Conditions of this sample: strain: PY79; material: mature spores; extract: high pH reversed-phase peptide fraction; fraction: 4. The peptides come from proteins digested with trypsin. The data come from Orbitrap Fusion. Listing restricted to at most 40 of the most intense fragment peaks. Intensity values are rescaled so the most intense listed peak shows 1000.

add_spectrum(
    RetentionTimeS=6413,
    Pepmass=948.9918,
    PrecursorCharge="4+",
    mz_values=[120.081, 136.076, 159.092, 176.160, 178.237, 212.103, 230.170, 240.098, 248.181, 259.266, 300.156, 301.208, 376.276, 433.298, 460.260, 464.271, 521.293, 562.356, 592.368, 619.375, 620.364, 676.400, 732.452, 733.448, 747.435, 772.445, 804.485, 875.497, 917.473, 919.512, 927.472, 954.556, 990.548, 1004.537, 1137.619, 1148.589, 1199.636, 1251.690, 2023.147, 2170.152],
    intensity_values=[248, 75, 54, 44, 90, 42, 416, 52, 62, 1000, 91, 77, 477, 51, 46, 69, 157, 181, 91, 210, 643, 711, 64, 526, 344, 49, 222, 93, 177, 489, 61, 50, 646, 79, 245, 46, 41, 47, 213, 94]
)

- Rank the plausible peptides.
  [+229.1629]-AYGVIADAFIGIEK[+229.1629]DM[+15.9949]YEQAEEQAGGWK[+229.1629] (prob. 99%)

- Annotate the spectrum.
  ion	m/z
imm F	120.081
imm Y	136.076
imm W	159.092
intact tag	230.170
int IAD	300.156
b1	301.208
y1	376.276
b2	464.271
b3	521.293
y2	562.356
a4	592.368
y3	619.375
b4	620.364
y4	676.400
b5	733.448
y5	747.435
b6	804.485
y6	875.497
b7	919.512
b8	990.548
y7	1004.537
b9	1137.619

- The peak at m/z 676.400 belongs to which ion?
  m/z 676.400, ion y4, the last 4 residues (GGWK), charge 1+.

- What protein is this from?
  Flavohemoprotein (hmp, P49852), residues 125 to 152.

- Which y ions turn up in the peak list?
  y1, y2, y3, y4, y5, y6 and y7.

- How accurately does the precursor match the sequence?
  With a calculated m/z of 948.9904, the error comes to +1.5 ppm.